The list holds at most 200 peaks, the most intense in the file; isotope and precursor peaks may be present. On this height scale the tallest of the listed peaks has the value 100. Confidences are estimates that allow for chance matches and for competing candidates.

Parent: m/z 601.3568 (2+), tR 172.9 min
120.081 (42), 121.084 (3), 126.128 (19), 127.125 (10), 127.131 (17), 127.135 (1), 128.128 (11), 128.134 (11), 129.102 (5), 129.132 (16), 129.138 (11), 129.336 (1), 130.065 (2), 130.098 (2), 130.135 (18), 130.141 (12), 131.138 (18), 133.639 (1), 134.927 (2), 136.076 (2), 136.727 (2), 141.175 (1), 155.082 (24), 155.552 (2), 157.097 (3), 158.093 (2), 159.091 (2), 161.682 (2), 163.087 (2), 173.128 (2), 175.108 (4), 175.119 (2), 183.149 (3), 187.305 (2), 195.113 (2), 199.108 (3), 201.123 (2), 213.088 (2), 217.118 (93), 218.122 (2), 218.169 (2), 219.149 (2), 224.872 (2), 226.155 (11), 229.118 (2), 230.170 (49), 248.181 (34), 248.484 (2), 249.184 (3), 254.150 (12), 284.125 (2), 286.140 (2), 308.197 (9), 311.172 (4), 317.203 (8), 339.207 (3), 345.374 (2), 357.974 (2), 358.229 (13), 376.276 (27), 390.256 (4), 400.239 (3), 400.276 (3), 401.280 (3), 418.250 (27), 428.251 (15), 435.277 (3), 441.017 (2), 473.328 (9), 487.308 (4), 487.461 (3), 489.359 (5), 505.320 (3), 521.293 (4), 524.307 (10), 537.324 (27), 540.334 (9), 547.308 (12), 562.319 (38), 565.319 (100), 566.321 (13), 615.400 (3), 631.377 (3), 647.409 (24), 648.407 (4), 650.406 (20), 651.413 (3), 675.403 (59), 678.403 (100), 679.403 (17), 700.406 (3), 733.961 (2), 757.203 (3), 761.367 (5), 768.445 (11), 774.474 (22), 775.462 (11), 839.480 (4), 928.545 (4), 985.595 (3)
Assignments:
y2 +PT	217.118
y5 +PPL	524.307
b1 +(+229.16)-S	317.203
b2 +T	418.250
b3 +F	565.319
b4 +L	678.403
b5 +P	775.462
b7 +PL	985.595
y2-H2O	199.108
b2-H2O	400.239
b3-H2O	547.308
a2	390.256
a3	537.324
a4	650.406
PP internal	195.113
LPP internal	308.197
immonium F	120.081
tag ion	230.170
reporter	126.128
reporter	127.125
reporter	127.131
reporter	127.135
reporter	128.128
reporter	128.134
reporter	129.132
reporter	129.138
reporter	130.135
reporter	130.141
reporter	131.138
immonium F isotope	121.084
y2 isotope	218.122
b3 isotope	566.321
a4 isotope	651.413
b4 isotope	679.403
Peptide matches:
1) (+229.16)-STFLPPLPT: fairly high
Theoretical neutral mass: 1200.6957 Da
Precursor error: +2.8 ppm
Share of listed intensity explained: 61%
Bonds covered: 6 of 8
Species: Homo sapiens
Cleavage: one end was not made by the enzyme
Stretches of unproven order: P6-L7, P8-T9

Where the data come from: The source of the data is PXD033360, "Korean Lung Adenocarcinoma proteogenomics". Biological source: Homo sapiens. Sample details: material: lung tissue; clinical group: never-smoker lung adenocarcinoma without EGFR or ALK alteration; extract: tryptic peptides, high-pH reversed-phase fraction, global proteome; fraction: 16. The peptides come from proteins digested with trypsin. Fragmentation: HCD; instrument: Q Exactive.